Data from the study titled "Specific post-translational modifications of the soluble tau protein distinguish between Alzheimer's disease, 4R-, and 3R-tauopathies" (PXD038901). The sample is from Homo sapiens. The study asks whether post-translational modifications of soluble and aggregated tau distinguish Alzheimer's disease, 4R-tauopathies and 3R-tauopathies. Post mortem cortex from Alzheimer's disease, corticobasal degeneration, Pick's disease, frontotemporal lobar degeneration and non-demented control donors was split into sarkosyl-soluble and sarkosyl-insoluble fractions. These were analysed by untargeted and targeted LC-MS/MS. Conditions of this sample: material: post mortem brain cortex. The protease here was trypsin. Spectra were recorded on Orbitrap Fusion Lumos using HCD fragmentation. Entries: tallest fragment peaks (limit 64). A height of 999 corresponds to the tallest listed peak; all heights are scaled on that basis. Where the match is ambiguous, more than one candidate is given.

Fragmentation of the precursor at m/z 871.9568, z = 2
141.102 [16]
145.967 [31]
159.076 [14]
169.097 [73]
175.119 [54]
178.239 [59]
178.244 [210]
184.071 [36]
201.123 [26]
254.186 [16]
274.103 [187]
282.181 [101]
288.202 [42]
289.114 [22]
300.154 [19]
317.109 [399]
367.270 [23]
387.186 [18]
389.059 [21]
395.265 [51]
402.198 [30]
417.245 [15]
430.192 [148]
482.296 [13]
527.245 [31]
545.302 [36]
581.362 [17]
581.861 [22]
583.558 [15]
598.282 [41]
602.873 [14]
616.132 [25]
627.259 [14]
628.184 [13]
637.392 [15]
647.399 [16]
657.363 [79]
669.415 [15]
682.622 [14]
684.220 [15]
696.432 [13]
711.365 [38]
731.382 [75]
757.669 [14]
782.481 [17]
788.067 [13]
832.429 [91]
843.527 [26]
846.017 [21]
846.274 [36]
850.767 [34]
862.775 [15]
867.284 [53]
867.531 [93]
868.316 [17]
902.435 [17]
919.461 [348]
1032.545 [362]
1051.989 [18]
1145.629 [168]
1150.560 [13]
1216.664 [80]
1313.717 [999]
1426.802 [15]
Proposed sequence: (carb)-SADLPAIISTWQELR - very likely
PTMs: carbamylation on the N-terminus; Calculated mass: 1741.8999 Da; Intensity explained: 75%; Bonds covered: 12 of 14; Protein match: Serine--tRNA ligase, mitochondrial (SARS2, Q9NP81); Position in protein: 83-97; Observed mass: 1741.899 Da
Peak identities:
141.102 [16] <PA-CO internal>
145.967 [31] <n/a>
159.076 [14] <n/a>
169.097 [73] <PA internal>
175.119 [54] <y1>
178.239 [59] <n/a>
178.244 [210] <n/a>
184.071 [36] <b2-H2O>
201.123 [26] <IS internal>
254.186 [16] <n/a>
274.103 [187] <n/a>
282.181 [101] <LPA internal>
288.202 [42] <y2>
289.114 [22] <a3>
300.154 [19] <ADL internal>
317.109 [399] <b3>
367.270 [23] <n/a>
387.186 [18] <n/a>
389.059 [21] <n/a>
395.265 [51] <LPAI internal>
402.198 [30] <a4>
417.245 [15] <y3>
430.192 [148] <b4>
482.296 [13] <PAIIS internal>
527.245 [31] <b5>
545.302 [36] <y4>
581.362 [17] <n/a>
581.861 [22] <n/a>
583.558 [15] <n/a>
598.282 [41] <b6>
602.873 [14] <n/a>
616.132 [25] <n/a>
627.259 [14] <n/a>
628.184 [13] <n/a>
637.392 [15] <n/a>
647.399 [16] <n/a>
657.363 [79] <y11^2+>
669.415 [15] <n/a>
682.622 [14] <n/a>
684.220 [15] <n/a>
696.432 [13] <n/a>
711.365 [38] <b7>
731.382 [75] <y5>
757.669 [14] <n/a>
782.481 [17] <n/a>
788.067 [13] <n/a>
832.429 [91] <y6>
843.527 [26] <n/a>
846.017 [21] <n/a>
846.274 [36] <n/a>
850.767 [34] <n/a>
862.775 [15] <n/a>
867.284 [53] <n/a>
867.531 [93] <n/a>
868.316 [17] <n/a>
902.435 [17] <y7-NH3>
919.461 [348] <y7>
1032.545 [362] <y8>
1051.989 [18] <n/a>
1145.629 [168] <y9>
1150.560 [13] <n/a>
1216.664 [80] <y10>
1313.717 [999] <y11>
1426.802 [15] <y12>